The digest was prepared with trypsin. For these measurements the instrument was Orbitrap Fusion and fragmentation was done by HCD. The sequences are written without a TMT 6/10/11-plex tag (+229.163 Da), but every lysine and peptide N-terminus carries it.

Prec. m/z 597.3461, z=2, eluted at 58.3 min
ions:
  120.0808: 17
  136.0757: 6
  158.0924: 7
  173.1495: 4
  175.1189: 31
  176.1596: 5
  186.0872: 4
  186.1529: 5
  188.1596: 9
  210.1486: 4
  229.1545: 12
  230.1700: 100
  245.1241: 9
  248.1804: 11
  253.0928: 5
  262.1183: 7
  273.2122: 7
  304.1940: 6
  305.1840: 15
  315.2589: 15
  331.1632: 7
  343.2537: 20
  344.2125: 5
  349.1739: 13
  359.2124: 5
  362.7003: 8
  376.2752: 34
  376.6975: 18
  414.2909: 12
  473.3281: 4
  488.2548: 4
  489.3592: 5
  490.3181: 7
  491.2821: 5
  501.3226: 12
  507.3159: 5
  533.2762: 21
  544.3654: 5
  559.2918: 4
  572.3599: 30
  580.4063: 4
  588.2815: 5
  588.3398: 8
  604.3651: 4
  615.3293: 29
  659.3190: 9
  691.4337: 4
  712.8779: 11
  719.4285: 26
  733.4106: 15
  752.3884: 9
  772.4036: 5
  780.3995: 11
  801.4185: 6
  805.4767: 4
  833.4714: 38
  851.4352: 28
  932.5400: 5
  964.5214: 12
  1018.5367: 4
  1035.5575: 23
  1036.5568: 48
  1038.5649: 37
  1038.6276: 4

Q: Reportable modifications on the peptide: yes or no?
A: No, none to report.

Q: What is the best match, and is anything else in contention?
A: LASAFNVSR, almost certain

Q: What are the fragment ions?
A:
y_1	175.1189
y_7	780.3995
y_8	851.4352
b_1	343.2537
b_2	414.2909
b_3	501.3226
b_4	572.3599
b_5	719.4285
b_6	833.4714
b_7	932.5400
y_1-17	158.0924
y_2-17	245.1241
a_1	315.2589
a_3	473.3281
a_4	544.3654
a_5	691.4337
a_6	805.4767
precursor-18(2+)	588.3398
imm F	120.0808
tag ion	230.1700